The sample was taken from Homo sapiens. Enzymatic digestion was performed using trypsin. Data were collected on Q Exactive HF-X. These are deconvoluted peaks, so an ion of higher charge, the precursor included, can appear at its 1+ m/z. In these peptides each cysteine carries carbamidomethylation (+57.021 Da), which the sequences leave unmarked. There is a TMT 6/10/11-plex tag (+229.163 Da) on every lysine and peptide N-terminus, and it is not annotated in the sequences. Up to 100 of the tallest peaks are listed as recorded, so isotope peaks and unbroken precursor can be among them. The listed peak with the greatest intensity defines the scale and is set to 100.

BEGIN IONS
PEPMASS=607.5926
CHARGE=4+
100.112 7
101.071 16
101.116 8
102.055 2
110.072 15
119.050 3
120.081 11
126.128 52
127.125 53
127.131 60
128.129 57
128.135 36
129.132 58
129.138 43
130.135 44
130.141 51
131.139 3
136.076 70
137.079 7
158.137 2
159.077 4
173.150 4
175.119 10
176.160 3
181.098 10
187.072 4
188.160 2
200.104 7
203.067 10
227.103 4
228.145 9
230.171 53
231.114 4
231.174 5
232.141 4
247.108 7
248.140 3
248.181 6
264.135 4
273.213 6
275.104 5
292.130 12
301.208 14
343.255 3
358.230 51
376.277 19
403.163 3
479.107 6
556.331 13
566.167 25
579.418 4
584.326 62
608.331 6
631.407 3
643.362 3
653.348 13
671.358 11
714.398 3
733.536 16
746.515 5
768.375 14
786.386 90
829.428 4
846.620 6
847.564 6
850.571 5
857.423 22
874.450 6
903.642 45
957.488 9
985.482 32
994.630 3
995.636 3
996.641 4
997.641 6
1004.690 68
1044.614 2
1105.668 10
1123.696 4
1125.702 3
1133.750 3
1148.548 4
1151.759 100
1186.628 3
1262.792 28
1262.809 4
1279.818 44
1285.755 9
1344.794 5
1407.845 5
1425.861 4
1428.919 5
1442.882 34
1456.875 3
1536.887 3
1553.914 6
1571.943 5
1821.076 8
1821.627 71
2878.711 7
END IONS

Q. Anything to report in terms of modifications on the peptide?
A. No, none to report.

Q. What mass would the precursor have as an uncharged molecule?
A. First m/z − 1.00728, then × 4: 2426.341 Da.

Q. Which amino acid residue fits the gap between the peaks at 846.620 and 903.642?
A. A gap of 57.022 fits glycine (G), residue mass 57.021.

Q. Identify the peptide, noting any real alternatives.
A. AGPESDAQYQFTGIKK
Confidence: 0.99
Also possible: none found

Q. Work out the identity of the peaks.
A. Q immonium 101.071; E immonium 102.055; F immonium 120.081; reporter 126.128; reporter 127.125; reporter 127.131; reporter 128.129; reporter 128.135; reporter 129.132; reporter 129.138; reporter 130.135; reporter 130.141; reporter 131.139; Y immonium 136.076; Y immonium 13C 137.079; int TG 159.077; int DA 187.072; int AQ 200.104; int SD 203.067; int PE 227.103; intact tag 230.171; intact tag 13C 231.174; int QY-CO 264.135; a1 273.213; int QY 292.130; b1 301.208; b2 358.230; y1 376.277; a4 556.331; b4 584.326; y7-H2O++ 631.407; a5 643.362; b5-H2O 653.348; b5 671.358; y2 733.536; b6-H2O 768.375; b6 786.386; a7 829.428; y3 846.620; b7 857.423; y4 903.642; a8 957.488; b8 985.482; y5 1004.690; y6-H2O 1133.750; b9 1148.548; y6 1151.759; y7-NH3 1262.792; y7 1279.818; y8-NH3 1425.861; y8 1442.882; y9-NH3 1553.914

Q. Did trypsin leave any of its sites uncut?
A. 1 found, after K15.

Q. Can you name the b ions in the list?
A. b1, b2, b4, b5, b6, b7, b8 and b9.